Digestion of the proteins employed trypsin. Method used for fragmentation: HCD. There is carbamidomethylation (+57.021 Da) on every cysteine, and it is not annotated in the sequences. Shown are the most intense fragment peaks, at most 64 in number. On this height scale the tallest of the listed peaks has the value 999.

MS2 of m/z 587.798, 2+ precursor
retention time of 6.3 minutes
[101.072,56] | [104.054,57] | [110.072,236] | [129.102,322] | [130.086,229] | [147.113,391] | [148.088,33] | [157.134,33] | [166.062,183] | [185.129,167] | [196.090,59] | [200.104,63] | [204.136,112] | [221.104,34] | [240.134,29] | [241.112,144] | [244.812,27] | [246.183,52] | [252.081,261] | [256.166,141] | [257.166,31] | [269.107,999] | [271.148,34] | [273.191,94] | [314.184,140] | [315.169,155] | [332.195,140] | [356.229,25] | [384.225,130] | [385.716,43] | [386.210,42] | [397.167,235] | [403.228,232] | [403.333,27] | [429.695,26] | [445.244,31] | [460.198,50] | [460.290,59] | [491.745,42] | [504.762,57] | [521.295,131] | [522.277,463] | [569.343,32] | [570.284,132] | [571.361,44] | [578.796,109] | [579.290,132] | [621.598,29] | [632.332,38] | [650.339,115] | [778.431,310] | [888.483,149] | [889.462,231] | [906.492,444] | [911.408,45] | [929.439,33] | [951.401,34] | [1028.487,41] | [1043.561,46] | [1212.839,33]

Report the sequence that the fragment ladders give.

With m/z 587.798 and charge 2+, the precursor has a neutral mass of 1173.581 Da.

y-ion ladder, read starting at the C-terminus, from H2O plus a proton (19.018):
y1 147.113: +128.095 = K
y2 246.183: +99.070 = V
y 521.295: +275.112 = a gap, perhaps F + Q, or K + M(+15.99), or M(+15.99) + Q
y 650.339: +129.044 = E
y 778.431: +128.092 = K
y 906.492: +128.061 = Q
y 1043.561: +137.069 = H
The whole peptide (MH+) lies 131.03 above the last y ion, matching M

b series, N-terminal residue first, counted from a proton (1.007):
b2 269.107: +268.100 = a gap, perhaps H + M
b3 397.167: +128.060 = Q
b 1028.487: +631.320 = an unread stretch
Gap from the last b ion to MH+ - H2O: 128.09 = K

These steps get as far as MHQKE(275.112 Da)VK, leaving the gaps open.

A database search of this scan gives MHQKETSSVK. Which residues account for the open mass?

275.112 Da is TSS, whose residues add up to 275.112.
The whole peptide comes to 1173.581 Da, against 1173.581 measured.

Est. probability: 0.99
Matched peaks: 269.107 [b2], 522.277 [y9++], 906.492 [y8], 147.113 [y1], 129.102 [y1-H2O], 778.431 [y7], 110.072 [Imm-H], 397.167 [b3], 889.462 [y8-NH3], 130.086 [y1-NH3], 888.483 [y8-H2O], 241.112 [a2], 579.290 [precursor-NH3++], 521.295 [y5], 650.339 [y6], 578.796 [precursor-H2O++], 104.054 [Imm-M], 101.072 [Imm-Q], 246.183 [y2], 1043.561 [y9], 911.408 [b8-H2O], 1028.487 [b9], 632.332 [y6-H2O]